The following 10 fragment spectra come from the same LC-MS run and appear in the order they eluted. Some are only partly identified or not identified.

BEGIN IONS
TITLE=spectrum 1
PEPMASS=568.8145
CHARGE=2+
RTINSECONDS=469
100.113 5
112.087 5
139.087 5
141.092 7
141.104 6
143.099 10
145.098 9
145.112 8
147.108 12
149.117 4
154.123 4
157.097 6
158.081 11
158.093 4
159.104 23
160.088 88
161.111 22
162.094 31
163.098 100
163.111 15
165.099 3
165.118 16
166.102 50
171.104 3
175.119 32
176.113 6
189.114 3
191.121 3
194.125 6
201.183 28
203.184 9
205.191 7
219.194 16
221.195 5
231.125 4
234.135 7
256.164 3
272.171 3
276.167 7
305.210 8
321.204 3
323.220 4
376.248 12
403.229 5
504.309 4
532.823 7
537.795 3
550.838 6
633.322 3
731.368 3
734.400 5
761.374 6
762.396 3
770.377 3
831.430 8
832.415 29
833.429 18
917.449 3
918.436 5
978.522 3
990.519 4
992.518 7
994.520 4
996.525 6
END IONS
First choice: [iTRAQ8plex]-AQTEVER
Estimated confidence: probable
Close rivals: none close
Precursor mass error: +0.4 ppm; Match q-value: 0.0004
Interpreted peaks:
175.119,y1
403.229,y3
633.322,y5
761.374,y6
376.248,b1
504.309,b2
734.400,b4
158.093,y1-NH3
112.087,Imm-R-NH3
305.210,tag ion

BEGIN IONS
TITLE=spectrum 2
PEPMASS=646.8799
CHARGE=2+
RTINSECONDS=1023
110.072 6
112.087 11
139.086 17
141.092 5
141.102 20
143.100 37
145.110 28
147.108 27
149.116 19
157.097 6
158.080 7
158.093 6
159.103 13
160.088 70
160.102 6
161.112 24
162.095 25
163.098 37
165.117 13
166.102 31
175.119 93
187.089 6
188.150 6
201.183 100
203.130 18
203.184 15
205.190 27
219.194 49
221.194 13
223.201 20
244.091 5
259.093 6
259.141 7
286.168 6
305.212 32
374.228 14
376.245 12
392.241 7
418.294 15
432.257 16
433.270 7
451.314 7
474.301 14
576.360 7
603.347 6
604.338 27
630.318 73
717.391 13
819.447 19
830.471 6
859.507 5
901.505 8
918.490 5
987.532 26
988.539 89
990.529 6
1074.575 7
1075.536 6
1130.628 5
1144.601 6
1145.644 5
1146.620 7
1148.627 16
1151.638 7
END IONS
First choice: [iTRAQ8plex]-SAINEVVTR
Estimated confidence: probable
Close rivals: none close
Precursor mass error: +3.8 ppm; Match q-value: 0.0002; Species: Acanthochromis polyacanthus
Interpreted peaks:
175.119,y1
474.301,y4
603.347,y5
717.391,y6
830.471,y7
901.505,y8
392.241,b1
576.360,b3
819.447,b5
158.093,y1-NH3
259.141,y2-NH3
112.087,Imm-R-NH3
305.212,tag ion

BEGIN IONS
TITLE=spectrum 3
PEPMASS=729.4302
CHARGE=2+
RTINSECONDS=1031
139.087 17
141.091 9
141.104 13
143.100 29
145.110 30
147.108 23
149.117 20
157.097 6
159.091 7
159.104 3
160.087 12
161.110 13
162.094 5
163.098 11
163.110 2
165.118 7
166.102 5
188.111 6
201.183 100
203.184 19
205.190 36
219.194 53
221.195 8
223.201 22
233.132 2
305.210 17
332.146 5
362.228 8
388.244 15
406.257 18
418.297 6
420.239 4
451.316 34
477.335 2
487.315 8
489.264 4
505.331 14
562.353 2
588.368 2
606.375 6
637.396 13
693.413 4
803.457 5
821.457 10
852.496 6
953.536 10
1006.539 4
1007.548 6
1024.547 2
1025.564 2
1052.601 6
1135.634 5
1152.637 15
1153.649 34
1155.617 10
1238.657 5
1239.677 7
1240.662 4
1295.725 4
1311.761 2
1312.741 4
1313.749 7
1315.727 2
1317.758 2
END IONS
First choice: [iTRAQ8plex]-TVTSQWK[iTRAQ8plex]
Estimated confidence: secure
Close rivals: none close
Precursor mass error: -2.8 ppm; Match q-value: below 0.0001; Species: Acanthochromis polyacanthus
Interpreted peaks:
451.316,y1
637.396,y2
852.496,y4
953.536,y5
1052.601,y6
406.257,b1
505.331,b2
606.375,b3
693.413,b4
821.457,b5
1007.548,b6
487.315,b2-H2O
588.368,b3-H2O
803.457,b5-H2O
477.335,a2
159.091,Imm-W
305.210,tag ion

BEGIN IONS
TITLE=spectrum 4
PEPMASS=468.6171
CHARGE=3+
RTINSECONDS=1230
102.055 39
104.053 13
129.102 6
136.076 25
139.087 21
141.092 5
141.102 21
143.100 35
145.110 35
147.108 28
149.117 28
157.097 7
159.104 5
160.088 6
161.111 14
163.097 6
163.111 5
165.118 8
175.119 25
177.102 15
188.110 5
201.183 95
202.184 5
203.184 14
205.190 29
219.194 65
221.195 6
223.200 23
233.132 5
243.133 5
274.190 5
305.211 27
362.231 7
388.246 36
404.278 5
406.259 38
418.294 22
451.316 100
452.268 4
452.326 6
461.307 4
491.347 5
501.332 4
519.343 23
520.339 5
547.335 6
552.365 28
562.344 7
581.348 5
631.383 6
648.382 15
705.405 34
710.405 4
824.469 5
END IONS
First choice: [iTRAQ8plex]-TLEGFTK[iTRAQ8plex]
Estimated confidence: secure
Close rivals: none close
Precursor mass error: +0.9 ppm; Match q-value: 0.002; Species: Acanthochromis polyacanthus
Interpreted peaks:
451.316,y1
552.365,y2
406.259,b1
519.343,b2
648.382,b3
705.405,b4
501.332,b2-H2O
491.347,a2
102.055,Imm-E
305.211,tag ion

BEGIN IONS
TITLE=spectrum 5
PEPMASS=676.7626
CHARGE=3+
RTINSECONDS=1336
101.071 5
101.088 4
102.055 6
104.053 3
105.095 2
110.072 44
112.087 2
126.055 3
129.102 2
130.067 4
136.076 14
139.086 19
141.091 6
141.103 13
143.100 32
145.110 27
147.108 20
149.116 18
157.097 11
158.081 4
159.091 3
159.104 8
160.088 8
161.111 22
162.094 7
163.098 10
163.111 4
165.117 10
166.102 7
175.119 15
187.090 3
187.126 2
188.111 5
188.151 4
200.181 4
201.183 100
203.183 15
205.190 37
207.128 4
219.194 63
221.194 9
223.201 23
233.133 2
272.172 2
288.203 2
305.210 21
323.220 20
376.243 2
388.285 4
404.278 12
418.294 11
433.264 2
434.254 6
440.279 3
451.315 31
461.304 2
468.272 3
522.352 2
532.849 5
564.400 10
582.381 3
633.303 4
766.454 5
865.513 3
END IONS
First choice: [iTRAQ8plex]-VK[iTRAQ8plex]VEVVSDLK[iTRAQ8plex]
Estimated confidence: probable
Close rivals: none close
Precursor mass error: -4.9 ppm; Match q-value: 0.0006; Species: Acanthochromis polyacanthus
Interpreted peaks:
451.315,y1
564.400,y2
766.454,y4
865.513,y5
433.264,y5++
404.278,b1
532.849,b4++
582.381,b5++
102.055,Imm-E
305.210,tag ion

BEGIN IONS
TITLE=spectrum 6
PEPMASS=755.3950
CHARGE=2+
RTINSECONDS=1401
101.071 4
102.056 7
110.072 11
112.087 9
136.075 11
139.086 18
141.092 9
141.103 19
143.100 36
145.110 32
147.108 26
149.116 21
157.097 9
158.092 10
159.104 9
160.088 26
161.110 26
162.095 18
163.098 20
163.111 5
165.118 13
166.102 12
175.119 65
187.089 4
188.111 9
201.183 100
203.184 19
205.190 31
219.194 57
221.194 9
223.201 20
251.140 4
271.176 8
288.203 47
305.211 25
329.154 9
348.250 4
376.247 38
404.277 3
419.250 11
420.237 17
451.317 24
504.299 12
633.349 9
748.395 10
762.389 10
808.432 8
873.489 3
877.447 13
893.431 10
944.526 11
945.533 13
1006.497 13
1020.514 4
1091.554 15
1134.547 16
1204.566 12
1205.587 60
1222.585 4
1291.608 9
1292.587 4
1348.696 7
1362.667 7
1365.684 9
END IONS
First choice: [iTRAQ8plex]-AQEEMISELR
Estimated confidence: secure
Close rivals: none close
Precursor mass error: -3.8 ppm; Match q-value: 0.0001
Interpreted peaks:
175.119,y1
288.203,y2
748.395,y6
877.447,y7
1006.497,y8
1134.547,y9
376.247,b1
504.299,b2
633.349,b3
762.389,b4
893.431,b5
1222.585,b8
158.092,y1-NH3
271.176,y2-NH3
1204.566,b8-H2O
1205.587,b8-NH3
348.250,a1
101.071,Imm-Q
102.056,Imm-E
112.087,Imm-R-NH3
305.211,tag ion

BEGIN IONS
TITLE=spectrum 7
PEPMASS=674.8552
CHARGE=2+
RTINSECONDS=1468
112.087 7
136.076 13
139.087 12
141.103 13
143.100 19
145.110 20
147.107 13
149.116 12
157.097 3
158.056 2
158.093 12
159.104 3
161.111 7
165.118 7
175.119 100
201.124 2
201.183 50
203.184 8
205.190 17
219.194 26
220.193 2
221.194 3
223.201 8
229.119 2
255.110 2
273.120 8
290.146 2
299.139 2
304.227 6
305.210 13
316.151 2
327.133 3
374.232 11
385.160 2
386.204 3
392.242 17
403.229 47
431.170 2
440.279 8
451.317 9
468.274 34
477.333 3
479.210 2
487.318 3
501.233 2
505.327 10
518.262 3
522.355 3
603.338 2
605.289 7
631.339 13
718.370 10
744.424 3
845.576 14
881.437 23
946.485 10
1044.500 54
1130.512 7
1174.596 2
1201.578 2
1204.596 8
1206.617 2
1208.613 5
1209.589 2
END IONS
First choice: [iTRAQ8plex]-YYLSDLDR
Estimated confidence: uncertain
Close rivals: [iTRAQ8plex]-YYLSDIDR [uncertain]
Interpreted peaks (top candidate):
175.119,y1
290.146,y2
403.229,y3
518.262,y4
605.289,y5
718.370,y6
881.437,y7
468.274,b1
631.339,b2
744.424,b3
946.485,b5
1174.596,b7
158.093,y1-NH3
273.120,y2-NH3
386.204,y3-NH3
501.233,y4-NH3
440.279,a1
201.124,int(LS)
229.119,int(DL)
316.151,int(LSD)
479.210,int(YLSD)
112.087,Imm-R-NH3
136.076,Imm-Y
305.210,tag ion

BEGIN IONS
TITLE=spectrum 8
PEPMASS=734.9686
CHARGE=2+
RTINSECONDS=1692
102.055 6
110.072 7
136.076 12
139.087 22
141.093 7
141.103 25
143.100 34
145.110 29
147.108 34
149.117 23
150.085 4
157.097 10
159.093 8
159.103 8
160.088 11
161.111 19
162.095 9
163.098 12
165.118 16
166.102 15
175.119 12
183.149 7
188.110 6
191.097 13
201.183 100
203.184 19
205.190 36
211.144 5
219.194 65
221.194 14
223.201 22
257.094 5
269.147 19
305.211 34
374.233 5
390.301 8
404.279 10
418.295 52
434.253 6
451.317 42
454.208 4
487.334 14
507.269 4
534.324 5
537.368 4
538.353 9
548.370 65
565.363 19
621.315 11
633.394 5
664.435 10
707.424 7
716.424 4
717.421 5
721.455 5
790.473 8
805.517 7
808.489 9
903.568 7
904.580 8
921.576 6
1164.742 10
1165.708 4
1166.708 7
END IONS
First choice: [iTRAQ8plex]-LFVGSIPK[iTRAQ8plex]
Estimated confidence: secure
Close rivals: none close
Precursor mass error: -3.3 ppm; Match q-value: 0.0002
Interpreted peaks:
451.317,y1
548.370,y2
805.517,y5
904.580,y6
418.295,b1
565.363,b2
664.435,b3
721.455,b4
808.489,b5
921.576,b6
790.473,b5-H2O
903.568,b6-H2O
390.301,a1
537.368,a2
305.211,tag ion

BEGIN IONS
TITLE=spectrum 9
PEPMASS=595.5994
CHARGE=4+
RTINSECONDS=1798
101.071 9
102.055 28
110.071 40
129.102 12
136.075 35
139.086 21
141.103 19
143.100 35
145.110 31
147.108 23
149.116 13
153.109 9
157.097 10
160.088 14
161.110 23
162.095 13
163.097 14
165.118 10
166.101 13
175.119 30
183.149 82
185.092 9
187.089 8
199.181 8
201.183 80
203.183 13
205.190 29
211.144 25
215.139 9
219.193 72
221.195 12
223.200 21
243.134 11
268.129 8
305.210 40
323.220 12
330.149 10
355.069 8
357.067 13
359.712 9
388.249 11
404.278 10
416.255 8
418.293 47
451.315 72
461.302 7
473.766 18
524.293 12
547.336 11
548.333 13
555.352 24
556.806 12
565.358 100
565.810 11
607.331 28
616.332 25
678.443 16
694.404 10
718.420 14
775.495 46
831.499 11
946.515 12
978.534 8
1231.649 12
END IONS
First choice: [iTRAQ8plex]-IHYLDTTTLIEPINK[iTRAQ8plex]
Estimated confidence: secure
Close rivals: none close
Precursor mass error: +0.6 ppm; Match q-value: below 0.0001
Interpreted peaks:
451.315,y1
565.358,y2
678.443,y3
775.495,y4
388.249,y4++
418.293,b1
555.352,b2
718.420,b3
359.712,b3++
831.499,b4
416.255,b4++
946.515,b5
473.766,b5++
524.293,b6++
548.333,y2-NH3
565.810,b7-H2O++
1231.649,b8-H2O
616.332,b8-H2O++
102.055,Imm-E
110.071,Imm-H
136.075,Imm-Y
305.210,tag ion

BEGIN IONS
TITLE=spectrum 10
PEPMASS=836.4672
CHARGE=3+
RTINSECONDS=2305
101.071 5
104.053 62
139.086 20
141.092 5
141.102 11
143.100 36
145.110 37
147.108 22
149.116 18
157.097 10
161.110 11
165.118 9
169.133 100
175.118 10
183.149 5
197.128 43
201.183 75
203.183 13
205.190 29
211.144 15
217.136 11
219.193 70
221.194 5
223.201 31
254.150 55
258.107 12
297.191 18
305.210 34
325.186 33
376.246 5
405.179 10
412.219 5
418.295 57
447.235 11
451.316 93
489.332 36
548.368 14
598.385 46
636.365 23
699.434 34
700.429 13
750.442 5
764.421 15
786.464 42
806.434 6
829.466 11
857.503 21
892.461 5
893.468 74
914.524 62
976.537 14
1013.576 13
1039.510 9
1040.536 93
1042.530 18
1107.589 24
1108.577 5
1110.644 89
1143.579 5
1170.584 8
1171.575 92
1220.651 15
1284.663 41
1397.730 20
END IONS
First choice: [iTRAQ8plex]-LAM[Oxidation]QEFMILPVGASTFK[iTRAQ8plex]
Estimated confidence: secure
Close rivals: none close
Precursor mass error: +0.3 ppm; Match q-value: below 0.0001
Interpreted peaks:
451.316,y1
598.385,y2
699.434,y3
786.464,y4
857.503,y5
914.524,y6
1110.644,y8
418.295,b1
489.332,b2
636.365,b3
764.421,b4
893.468,b5
1040.536,b6
1171.575,b7
1284.663,b8
1397.730,b9
700.429,b4-CH4SO
829.466,b5-CH4SO
976.537,b6-CH4SO
1143.579,a7
157.097,int(VG)
169.133,int(PV-CO)
183.149,int(LP-CO)
197.128,int(PV)
211.144,int(LP)
254.150,int(PVG)
258.107,int(QE)
325.186,int(PVGA)
412.219,int(PVGAS)
101.071,Imm-Q
104.053,Imm-M
305.210,tag ion

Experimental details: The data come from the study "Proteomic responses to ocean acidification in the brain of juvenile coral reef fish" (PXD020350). Sample: Acanthochromis polyacanthus. Experimental condition: material: whole brain; time: juvenile, 5 weeks old; extract: protein, tryptic peptides, SCX fractionated; mixed channels: control and elevated CO2 (short-term, long-term, inter-generational) for sensitive and tolerant parental phenotypes. Cleaved with trypsin. The measurements were made on Q Exactive HF.